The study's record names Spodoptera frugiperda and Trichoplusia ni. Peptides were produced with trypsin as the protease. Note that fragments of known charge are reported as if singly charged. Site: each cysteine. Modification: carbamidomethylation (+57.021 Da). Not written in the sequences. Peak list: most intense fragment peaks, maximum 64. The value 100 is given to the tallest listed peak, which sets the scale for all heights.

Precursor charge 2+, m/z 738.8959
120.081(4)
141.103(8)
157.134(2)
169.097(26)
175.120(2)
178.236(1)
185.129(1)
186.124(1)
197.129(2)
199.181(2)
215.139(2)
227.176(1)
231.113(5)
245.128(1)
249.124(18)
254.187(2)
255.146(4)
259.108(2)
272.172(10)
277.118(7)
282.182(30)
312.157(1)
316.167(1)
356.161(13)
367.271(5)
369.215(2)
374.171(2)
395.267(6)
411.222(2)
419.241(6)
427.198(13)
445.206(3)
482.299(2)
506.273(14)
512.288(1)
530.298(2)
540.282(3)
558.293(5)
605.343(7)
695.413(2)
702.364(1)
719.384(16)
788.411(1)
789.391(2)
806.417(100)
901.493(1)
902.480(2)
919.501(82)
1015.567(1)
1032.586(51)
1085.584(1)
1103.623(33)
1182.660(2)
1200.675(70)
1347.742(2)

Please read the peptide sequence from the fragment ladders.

The precursor has m/z 738.8959 and charge 2+, which gives a neutral mass of 1475.777 Da.

Reading from the C-terminal end, the y series starts at water plus a proton (19.018):
y1 175.120: +156.102 = R
y2 272.172: +97.052 = P
y3 419.241: +147.069 = F
y4 506.273: +87.032 = S
y5 605.343: +99.070 = V
y6 719.384: +114.041 = N
y7 806.417: +87.033 = S
y8 919.501: +113.084 = L/I
y9 1032.586: +113.085 = L/I
y10 1103.623: +71.037 = A
y11 1200.675: +97.052 = P
y12 1347.742: +147.067 = F
The last y ion falls 129.04 short of MH+, which corresponds to E

Series: b; read from: N-terminus; start: a proton (1.007):
b2 277.118: +276.111 = perhaps E + F (order unknown)
b3 374.171: +97.053 = P
b4 445.206: +71.035 = A
b5 558.293: +113.087 = L/I

Spectrum assigned to EFPALISNVSFPR (calc. 1475.777 Da). These steps cannot tell L from I.

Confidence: near certain, 99%
Labelled peaks: y7 = 806.417, y8 = 919.501, y11 = 1200.675, y9 = 1032.586, y10 = 1103.623, int PAL = 282.182, int PA = 169.097, a2 = 249.124, y6 = 719.384, y4 = 506.273, b4-18 = 427.198, b3-18 = 356.161, y2 = 272.172, int PA-28 = 141.103, b2 = 277.118, y5 = 605.343, y3 = 419.241, int PALI = 395.267, b5 = 558.293, immonium F = 120.081, y2-17 = 255.146, b5-18 = 540.282, b4 = 445.206, int LI-28 = 199.181, y12 = 1347.742, y1 = 175.120, int AL-28 = 157.134, y8-17 = 902.480, b2-18 = 259.108, y7-17 = 789.391, b3 = 374.171, a5 = 530.298, int PALIS = 482.299, y11-18 = 1182.660, y8-18 = 901.493, y7-18 = 788.411, y9-17 = 1015.567, int LI = 227.176, int AL = 185.129, y6-17 = 702.364, int FPA = 316.167, int FP = 245.128